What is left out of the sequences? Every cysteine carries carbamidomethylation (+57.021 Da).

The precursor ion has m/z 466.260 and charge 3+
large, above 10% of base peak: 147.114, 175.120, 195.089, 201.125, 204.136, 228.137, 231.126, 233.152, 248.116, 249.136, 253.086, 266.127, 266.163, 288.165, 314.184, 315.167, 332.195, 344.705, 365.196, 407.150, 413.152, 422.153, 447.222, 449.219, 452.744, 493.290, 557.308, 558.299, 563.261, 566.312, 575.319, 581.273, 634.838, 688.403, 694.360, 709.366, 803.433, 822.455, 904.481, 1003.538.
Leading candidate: KHGAVTDIKDQGK (very strong)
Mods: none
Molecular formula: C59H101N19O20
Calculated monoisotopic mass: 1395.7470 Da
Bond coverage: 10 of 12
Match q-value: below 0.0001
Neutral mass: 1395.758 Da
Order not shown by the fragments: G3-V5
Fragment matches: 147.114 [y1] | 195.089 [int. HG] | 201.125 [int. VT] | 204.136 [y2] | 228.137 [int. GAV] | 249.136 [b2-17] | 266.127 [int. HGA] | 266.163 [b2] | 288.165 [y5(2+)] | 314.184 [y3-18] | 315.167 [y3-17] | 332.195 [y3] | 344.705 [y6(2+)] | 365.196 [int. HGAV] | 447.222 [y4] | 452.744 [y8(2+)] | 493.290 [b5] | 557.308 [y5-18] | 566.312 [y11(2+)] | 575.319 [y5] | 634.838 [y12(2+)] | 688.403 [y6] | 709.366 [b7] | 803.433 [y7] | 822.455 [b8] | 904.481 [y8]

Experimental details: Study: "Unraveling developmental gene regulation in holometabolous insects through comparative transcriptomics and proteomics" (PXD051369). The sample under study is from Bombyx mori. Sample conditions: material: whole animal; time: egg, freshly laid (white); stage: egg. The digesting enzyme was trypsin. How were the spectra acquired? On Orbitrap Exploris 480, using HCD.